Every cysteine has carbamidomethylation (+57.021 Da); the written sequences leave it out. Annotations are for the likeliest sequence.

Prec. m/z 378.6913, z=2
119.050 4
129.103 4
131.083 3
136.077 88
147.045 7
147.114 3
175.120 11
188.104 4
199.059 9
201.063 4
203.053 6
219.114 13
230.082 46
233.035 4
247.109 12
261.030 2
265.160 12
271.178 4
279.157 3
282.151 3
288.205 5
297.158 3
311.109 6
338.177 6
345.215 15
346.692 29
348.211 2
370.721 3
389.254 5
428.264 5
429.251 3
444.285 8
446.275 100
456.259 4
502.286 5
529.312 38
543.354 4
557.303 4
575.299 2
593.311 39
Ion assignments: {"imm(Y)": 136.077, "y1": 175.120, "b2-64": 247.109, "y5-64^2": 265.160, "y2-17": 271.178, "y2": 288.205, "y5^2": 297.158, "b2": 311.109, "precursor-64^2": 346.692, "y3": 389.254, "y4-18": 428.264, "y4-17": 429.251, "y4": 446.275, "y5-64": 529.312, "y5-18": 575.299, "y5": 593.311}
Call: YM[+15.9949]GTLR
Assignment confidence: 0.99
PTMs: oxidation on M2
Formula: C32H53N9O10S
Theoretical neutral mass: 755.3636 Da
Bonds covered: 5 of 5
Residues the ladder does not order: none

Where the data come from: Sample species: Homo sapiens. The protease used was trypsin. Frag. method: HCD.